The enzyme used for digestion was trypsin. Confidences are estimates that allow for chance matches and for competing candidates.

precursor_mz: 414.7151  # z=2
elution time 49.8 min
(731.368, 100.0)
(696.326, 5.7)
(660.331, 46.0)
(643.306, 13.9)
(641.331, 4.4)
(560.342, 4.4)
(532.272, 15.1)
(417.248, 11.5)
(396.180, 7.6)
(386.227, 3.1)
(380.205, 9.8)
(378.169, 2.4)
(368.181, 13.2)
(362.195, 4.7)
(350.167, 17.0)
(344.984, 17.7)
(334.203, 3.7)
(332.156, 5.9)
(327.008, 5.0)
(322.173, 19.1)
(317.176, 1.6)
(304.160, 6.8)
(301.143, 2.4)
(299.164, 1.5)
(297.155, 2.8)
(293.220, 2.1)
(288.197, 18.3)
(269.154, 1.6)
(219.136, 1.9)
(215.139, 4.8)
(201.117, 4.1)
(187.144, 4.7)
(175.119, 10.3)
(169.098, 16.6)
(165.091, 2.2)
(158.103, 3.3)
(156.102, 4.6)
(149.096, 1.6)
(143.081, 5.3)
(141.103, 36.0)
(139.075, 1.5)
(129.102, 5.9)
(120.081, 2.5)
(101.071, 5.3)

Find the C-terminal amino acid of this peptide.
It is arginine (R).

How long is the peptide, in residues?
It has 7 residues.

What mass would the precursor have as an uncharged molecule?
827.416 Da, obtained as 2 × (m/z − 1.00728).

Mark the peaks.
175.119 -> y1 +R, 417.248 -> y3 +EL, 532.272 -> y4 +D, 660.331 -> y5 +Q, 731.368 -> y6 +A, 169.098 -> b2 +PA, 297.155 -> b3 +Q, 643.306 -> y5-NH3, 141.103 -> a2, 101.071 -> imm Q

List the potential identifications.
PAQDELR (prob. 99%)